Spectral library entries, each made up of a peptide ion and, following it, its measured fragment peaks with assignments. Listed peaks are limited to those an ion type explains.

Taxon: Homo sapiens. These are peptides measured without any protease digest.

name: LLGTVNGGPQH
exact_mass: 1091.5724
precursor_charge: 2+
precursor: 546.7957
mz: [156.077, 199.181, 227.176, 381.188, 438.208, 495.235, 592.251, 609.277, 708.345, 848.405, 866.406]
int: [199, 720, 319, 173, 80, 197, 130, 429, 147, 276, 999]
annotation: ["y1", "a2", "b2", "y3", "y4", "y5", "y6-NH3", "y6", "y7", "y9-H2O", "y9"]
Match confidence: 99%

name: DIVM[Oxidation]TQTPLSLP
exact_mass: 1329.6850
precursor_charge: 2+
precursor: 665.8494
mz: [211.145, 229.155, 230.113, 298.177, 328.187, 331.161, 360.194, 377.150, 411.259, 475.220, 478.197, 526.324, 558.259, 576.273, 686.317, 704.329, 787.365, 805.379, 997.498, 1015.518, 1084.536, 1085.522, 1102.542]
int: [42, 212, 43, 87, 193, 79, 37, 93, 75, 233, 94, 47, 44, 121, 103, 144, 627, 999, 55, 39, 136, 65, 83]
annotation: ["y2-H2O", "y2", "internal TQ", "y3-H2O", "b3", "internal TQT", "internal IVM[Oxidation]", "internal M[Oxidation]TQ", "y4-H2O", "b4", "internal M[Oxidation]TQT", "y5", "b5-H2O", "b5", "b6-H2O", "b6", "b7-H2O", "b7", "b9-H2O", "b9", "b10-H2O", "b10-NH3", "b10"]
Match confidence: 98%

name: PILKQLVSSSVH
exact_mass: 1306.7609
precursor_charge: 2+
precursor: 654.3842
mz: [156.077, 183.150, 199.181, 211.144, 227.176, 242.186, 255.146, 324.229, 370.246, 429.211, 452.324, 492.776, 516.243, 562.372, 580.382, 615.313, 693.468, 728.393, 792.533, 838.446, 839.428, 856.451, 984.547, 1097.634, 1134.690, 1307.772]
int: [563, 243, 24, 294, 26, 116, 65, 80, 43, 38, 57, 51, 119, 45, 55, 133, 84, 187, 90, 28, 92, 134, 228, 399, 47, 999]
annotation: ["y1", "a2", "internal IL-CO", "b2", "internal IL", "internal LK", "y2", "b3", "internal LKQ", "y4", "b4", "y9++", "y5", "b5-H2O", "b5", "y6", "b6", "y7", "b7", "y8-H2O", "y8-NH3", "y8", "y9", "y10", "b11-H2O", "p"]
Match confidence: 99%